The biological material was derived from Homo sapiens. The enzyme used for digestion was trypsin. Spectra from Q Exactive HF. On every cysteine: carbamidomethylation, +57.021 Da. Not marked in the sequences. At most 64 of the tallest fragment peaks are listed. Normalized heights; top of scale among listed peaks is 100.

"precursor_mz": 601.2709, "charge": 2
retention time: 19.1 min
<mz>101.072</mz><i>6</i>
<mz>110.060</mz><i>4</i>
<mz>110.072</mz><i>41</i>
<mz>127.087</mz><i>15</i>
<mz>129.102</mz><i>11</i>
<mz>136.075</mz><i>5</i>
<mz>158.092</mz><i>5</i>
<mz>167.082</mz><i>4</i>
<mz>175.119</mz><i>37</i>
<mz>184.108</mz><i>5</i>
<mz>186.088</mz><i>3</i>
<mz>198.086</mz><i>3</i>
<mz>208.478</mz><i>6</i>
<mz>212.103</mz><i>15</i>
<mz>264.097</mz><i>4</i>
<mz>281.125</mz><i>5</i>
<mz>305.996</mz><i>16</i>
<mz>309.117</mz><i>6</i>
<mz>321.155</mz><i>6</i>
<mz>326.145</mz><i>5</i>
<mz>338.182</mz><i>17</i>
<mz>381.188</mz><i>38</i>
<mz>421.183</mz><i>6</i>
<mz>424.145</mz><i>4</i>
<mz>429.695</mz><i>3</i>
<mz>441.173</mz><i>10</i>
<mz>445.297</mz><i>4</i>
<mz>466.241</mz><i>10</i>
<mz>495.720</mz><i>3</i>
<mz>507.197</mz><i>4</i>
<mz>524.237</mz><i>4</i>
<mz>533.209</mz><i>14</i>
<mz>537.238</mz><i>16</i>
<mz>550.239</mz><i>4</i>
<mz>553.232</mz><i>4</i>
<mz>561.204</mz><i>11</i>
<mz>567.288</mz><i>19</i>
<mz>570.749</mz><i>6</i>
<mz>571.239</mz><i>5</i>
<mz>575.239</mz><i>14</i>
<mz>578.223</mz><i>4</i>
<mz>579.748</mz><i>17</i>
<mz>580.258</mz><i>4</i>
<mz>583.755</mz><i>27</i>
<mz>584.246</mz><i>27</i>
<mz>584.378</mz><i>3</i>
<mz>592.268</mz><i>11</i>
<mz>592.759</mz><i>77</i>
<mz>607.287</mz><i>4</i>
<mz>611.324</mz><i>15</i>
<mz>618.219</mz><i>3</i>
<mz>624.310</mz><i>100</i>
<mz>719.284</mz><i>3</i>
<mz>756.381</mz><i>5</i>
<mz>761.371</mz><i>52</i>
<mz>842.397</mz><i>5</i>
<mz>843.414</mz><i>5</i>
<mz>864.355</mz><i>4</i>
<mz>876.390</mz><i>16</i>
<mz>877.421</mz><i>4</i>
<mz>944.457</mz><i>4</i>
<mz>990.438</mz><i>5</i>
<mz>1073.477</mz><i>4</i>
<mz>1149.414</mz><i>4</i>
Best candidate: (+26)-QGNDHGTQYR
Probability: 35%
Neutral mass: 1200.527 Da
Identified fragments:
- 101.072: Q immonium
- 110.072: H immonium
- 127.087: a(1)
- 136.075: Y immonium
- 158.092: y(1)-NH3
- 175.119: y(1)
- 184.108: a(2)
- 212.103: b(2)
- 309.117: b(3)-NH3
- 321.155: y(2)-NH3
- 326.145: b(3)
- 338.182: y(2)
- 381.188: y(6)^2
- 424.145: b(4)-NH3
- 429.695: y(7)-H2O^2
- 441.173: b(4)
- 466.241: y(3)
- 495.720: y(8)^2
- 524.237: y(9)^2
- 561.204: b(5)-NH3
- 567.288: y(4)
- 592.268: precursor-H2O^2
- 592.759: precursor-NH3^2
- 607.287: y(5)-NH3
- 618.219: b(6)-NH3
- 624.310: y(5)
- 761.371: y(6)
- 864.355: b(8)
- 876.390: y(7)
- 990.438: y(8)